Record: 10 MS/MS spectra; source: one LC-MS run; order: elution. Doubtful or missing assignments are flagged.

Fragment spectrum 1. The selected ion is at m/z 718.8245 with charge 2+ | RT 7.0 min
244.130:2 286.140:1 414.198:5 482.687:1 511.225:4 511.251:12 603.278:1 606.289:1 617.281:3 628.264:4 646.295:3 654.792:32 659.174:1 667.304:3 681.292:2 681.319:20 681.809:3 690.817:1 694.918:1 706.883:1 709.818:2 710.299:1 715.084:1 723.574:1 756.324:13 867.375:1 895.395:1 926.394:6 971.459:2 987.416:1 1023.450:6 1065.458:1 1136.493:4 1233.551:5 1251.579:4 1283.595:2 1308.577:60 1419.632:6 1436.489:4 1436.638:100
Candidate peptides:
  DM(ox)SARTFTPP(ox)PAN (confidence 35%)
  none of these (confidence 65%)
Fragment assignments:
m/z 414.198: y4
m/z 511.251: y5
m/z 617.281: b11²⁺
m/z 709.818: precursor-H2O²⁺
m/z 926.394: b8
m/z 1023.450: b9
m/z 1136.493: b10
m/z 1233.551: b11
m/z 1436.638: precursor

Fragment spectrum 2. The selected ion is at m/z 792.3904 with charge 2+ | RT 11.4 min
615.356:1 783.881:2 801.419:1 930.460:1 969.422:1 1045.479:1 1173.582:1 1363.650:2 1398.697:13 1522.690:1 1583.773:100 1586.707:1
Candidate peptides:
  ANPQKDEADIAQQR (confidence 90%)
Formula: C64H106N22O25
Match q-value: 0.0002
Protein: Pyruvate flavodoxin/ferredoxin oxidoreductase domain protein (Amuc_0799, B2UQ98)
Organism: Akkermansia muciniphila
Order taken from the database: A1-N2, P3-Q4, A8-D9, I10-R14
Fragment assignments:
m/z 615.356: y5
m/z 783.881: precursor-NH3²⁺
m/z 801.419: y7
m/z 930.460: y8
m/z 969.422: b9
m/z 1045.479: y9
m/z 1173.582: y10
m/z 1398.697: y12
m/z 1583.773: precursor

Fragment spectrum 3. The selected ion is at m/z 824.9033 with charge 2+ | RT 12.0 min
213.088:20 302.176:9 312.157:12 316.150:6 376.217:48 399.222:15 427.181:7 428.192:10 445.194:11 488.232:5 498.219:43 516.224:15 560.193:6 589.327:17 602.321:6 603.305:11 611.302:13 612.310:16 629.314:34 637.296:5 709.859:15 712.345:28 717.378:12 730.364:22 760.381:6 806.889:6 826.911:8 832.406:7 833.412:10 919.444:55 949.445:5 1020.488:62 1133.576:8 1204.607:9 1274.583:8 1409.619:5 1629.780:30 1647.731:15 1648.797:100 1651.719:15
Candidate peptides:
  ETVN(deam)ALTSDQNVTQK (confidence 99%)
Formula: C67H113N19O29
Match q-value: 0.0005
Protein: Uncharacterized protein (Amuc_1569, B2ULK3)
Organism: Akkermansia muciniphila
Order taken from the database: V3-N4, N11-V12, T13-K15
Fragment assignments:
m/z 213.088: b2-H2O
m/z 302.176: a3
m/z 312.157: b3-H2O
m/z 316.150: internal-TVN(deam)
m/z 376.217: y3
m/z 399.222: internal-VN(deam)AL
m/z 427.181: b4-H2O
m/z 445.194: b4
m/z 488.232: a5
m/z 498.219: b5-H2O
m/z 516.224: b5
m/z 589.327: y5
m/z 611.302: b6-H2O
m/z 629.314: b6
m/z 709.859: y13²⁺
m/z 712.345: b7-H2O
m/z 717.378: y6
m/z 730.364: b7
m/z 760.381: y14²⁺
m/z 832.406: y7
m/z 919.444: y8
m/z 1020.488: y9
m/z 1133.576: y10
m/z 1204.607: y11
m/z 1648.797: precursor

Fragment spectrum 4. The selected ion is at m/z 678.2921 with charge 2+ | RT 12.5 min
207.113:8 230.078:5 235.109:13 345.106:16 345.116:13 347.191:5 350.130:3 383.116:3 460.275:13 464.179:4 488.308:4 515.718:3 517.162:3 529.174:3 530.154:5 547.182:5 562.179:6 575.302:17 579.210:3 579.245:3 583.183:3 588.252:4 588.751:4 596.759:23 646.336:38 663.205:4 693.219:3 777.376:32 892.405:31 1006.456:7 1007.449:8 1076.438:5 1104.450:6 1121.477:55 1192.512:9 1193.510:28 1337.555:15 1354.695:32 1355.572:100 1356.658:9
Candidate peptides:
  YAN(deam)NDMADLEAK (confidence 90%)
  YANN(deam)DMADLEAK (confidence 10%)
Too few site-determining ions to place the modification firmly.
Formula: C56H86N14O23S
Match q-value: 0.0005
Protein: 2-amino-3-ketobutyrate coenzyme A ligase (kbl, B2ULD3)
Organism: Akkermansia muciniphila
Order taken from the database: E10-K12
Fragment assignments (first sequence):
m/z 207.113: a2
m/z 230.078: internal-N(deam)N
m/z 235.109: b2
m/z 345.106: internal-N(deam)ND
m/z 347.191: y3
m/z 350.130: b3
m/z 460.275: y4
m/z 464.179: b4
m/z 562.179: b5-NH3
m/z 575.302: y5
m/z 579.210: b5
m/z 588.252: y11-NH3²⁺
m/z 588.751: y11-NH3²⁺ iso1
m/z 596.759: y11²⁺
m/z 646.336: y6
m/z 693.219: b6-NH3
m/z 777.376: y7
m/z 892.405: y8
m/z 1006.456: y9
m/z 1104.450: y10-NH3
m/z 1121.477: y10
m/z 1192.512: y11
m/z 1355.572: precursor

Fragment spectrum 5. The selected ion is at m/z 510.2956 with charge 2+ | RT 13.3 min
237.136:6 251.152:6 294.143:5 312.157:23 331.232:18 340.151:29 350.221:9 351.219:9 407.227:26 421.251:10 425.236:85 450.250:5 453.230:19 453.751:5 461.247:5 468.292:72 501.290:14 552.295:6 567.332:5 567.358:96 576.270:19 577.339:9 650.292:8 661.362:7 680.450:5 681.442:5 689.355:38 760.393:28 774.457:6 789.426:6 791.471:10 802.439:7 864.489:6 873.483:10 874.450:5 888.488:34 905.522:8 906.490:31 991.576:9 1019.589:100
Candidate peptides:
  IN(-nh3)ELVHLAK (confidence 75%)
  none of these (confidence 25%)
Fragment assignments:
m/z 312.157: a3
m/z 331.232: y3
m/z 340.151: b3
m/z 421.251: internal-VHLA
m/z 425.236: a4
m/z 453.230: b4
m/z 453.751: y8²⁺
m/z 468.292: y4
m/z 501.290: precursor-H2O²⁺
m/z 552.295: b5
m/z 567.358: y5
m/z 661.362: a6
m/z 680.450: y6
m/z 689.355: b6
m/z 791.471: y7-H2O
m/z 802.439: b7
m/z 873.483: b8
m/z 888.488: y8-H2O
m/z 906.490: y8

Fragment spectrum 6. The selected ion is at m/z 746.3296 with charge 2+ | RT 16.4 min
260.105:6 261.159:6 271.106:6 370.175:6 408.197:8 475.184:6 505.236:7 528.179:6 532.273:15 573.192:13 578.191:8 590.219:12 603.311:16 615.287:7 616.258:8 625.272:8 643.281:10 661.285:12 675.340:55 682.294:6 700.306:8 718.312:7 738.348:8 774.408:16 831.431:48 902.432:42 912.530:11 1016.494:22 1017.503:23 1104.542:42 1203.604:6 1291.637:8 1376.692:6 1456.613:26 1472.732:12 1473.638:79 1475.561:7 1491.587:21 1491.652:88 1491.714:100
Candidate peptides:
  QMTDNPW(ox)ADIER (confidence 65%)
  QMTDNP(ox)WADIER (confidence 5%)
  none of these (confidence 30%)
Too few site-determining ions to place the modification firmly.
Fragment assignments (first sequence):
m/z 260.105: b2
m/z 532.273: y4
m/z 573.192: b5-NH3
m/z 590.219: b5
m/z 603.311: y5
m/z 682.294: y11²⁺
m/z 902.432: y7
m/z 1016.494: y8
m/z 1017.503: y8 iso1
m/z 1491.652: precursor

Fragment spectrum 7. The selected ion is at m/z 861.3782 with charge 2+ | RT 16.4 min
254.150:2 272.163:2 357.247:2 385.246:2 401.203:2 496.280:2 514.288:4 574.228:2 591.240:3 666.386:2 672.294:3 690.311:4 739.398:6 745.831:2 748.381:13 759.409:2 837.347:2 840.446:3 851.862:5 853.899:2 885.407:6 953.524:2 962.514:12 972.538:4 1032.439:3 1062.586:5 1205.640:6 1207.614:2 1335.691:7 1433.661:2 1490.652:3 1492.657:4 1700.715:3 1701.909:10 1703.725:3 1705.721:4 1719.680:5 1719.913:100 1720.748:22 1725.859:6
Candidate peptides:
  TETMQVM(ox)PELTMASH (confidence 60%)
  none of these (confidence 40%)
Fragment assignments:
m/z 591.240: b5
m/z 672.294: b6-H2O
m/z 690.311: b6
m/z 837.347: b7
m/z 885.407: y8
m/z 1032.439: y9

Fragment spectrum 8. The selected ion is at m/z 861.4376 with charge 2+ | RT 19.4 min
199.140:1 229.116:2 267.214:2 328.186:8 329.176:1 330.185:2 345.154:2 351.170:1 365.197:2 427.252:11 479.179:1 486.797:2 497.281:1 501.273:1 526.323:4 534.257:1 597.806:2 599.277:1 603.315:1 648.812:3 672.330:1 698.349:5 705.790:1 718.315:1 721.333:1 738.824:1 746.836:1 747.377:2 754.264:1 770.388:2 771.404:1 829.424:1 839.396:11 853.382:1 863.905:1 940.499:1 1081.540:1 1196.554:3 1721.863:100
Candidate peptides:
  DLVVVDELGSSDKW(kyn)R (confidence 85%)
  none of these (confidence 15%)
Formula: C74H120N20O27
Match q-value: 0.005
Protein: ADP-L-glycero-D-manno-heptose-6-epimerase (hldD, B2UQ57)
Organism: Akkermansia muciniphila
Order taken from the database: D1-L2, S10-K13, W14-R15
Fragment assignments:
m/z 229.116: b2
m/z 328.186: b3
m/z 365.197: y2
m/z 427.252: b4
m/z 526.323: b5
m/z 747.377: y13²⁺
m/z 770.388: b7
m/z 839.396: y7
m/z 940.499: b9
m/z 1081.540: y9
m/z 1196.554: y10
m/z 1721.863: precursor

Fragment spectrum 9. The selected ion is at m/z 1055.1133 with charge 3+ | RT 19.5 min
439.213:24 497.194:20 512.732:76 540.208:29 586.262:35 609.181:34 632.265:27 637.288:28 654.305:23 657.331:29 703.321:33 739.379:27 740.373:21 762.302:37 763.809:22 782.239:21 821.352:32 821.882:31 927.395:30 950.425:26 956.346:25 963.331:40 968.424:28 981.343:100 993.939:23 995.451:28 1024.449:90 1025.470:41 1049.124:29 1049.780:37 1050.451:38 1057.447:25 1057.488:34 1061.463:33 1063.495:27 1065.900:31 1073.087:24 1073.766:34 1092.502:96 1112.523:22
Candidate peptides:
  MMC(cam)GEGDSIPVSQMPVDGTFPN(deam)GTSQYEK (confidence 85%)
  none of these (confidence 15%)
Formula: C132H203N33O49S4
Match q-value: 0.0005
Protein: Pyruvate flavodoxin/ferredoxin oxidoreductase domain protein (Amuc_0799, B2UQ98)
Organism: Akkermansia muciniphila
Order taken from the database: M1-E5, G6-I9, P10-V11, Q13-T19, N22-T24, S25-Q26, Y27-K29
Fragment assignments:
m/z 439.213: y3
m/z 512.732: y9²⁺
m/z 586.262: y10²⁺
m/z 609.181: b5
m/z 637.288: y5-NH3
m/z 654.305: y5
m/z 927.395: y8
m/z 950.425: y17²⁺
m/z 963.331: b9-H2O
m/z 981.343: b9
m/z 993.939: y18²⁺
m/z 1024.449: y9
m/z 1049.124: precursor-H2O³⁺

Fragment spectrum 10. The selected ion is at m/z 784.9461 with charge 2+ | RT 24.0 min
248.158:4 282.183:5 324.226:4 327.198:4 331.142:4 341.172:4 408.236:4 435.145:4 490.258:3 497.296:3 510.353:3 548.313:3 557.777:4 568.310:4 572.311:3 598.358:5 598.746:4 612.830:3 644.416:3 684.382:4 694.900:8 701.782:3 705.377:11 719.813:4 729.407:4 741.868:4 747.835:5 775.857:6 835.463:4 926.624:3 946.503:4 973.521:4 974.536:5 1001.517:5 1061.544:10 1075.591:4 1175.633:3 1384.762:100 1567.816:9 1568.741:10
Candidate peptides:
  IAPIIDQLSTELAGK (confidence 60%)
  none of these (confidence 40%)
Fragment assignments:
m/z 282.183: b3
m/z 324.226: internal-PII
m/z 684.382: y13-NH3²⁺
m/z 705.377: y7
m/z 1061.544: y10
m/z 1384.762: y13

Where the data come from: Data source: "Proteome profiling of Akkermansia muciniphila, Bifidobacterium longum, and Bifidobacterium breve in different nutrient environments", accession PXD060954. Species: Akkermansia muciniphila ATCC BAA-835. Recorded for this sample: strain: ATCC BAA-835; treatment: monoculture; medium: BHI base medium; material: cell pellet; time: 24 h. Digestion protease: trypsin. Instrument of acquisition: timsTOF Pro.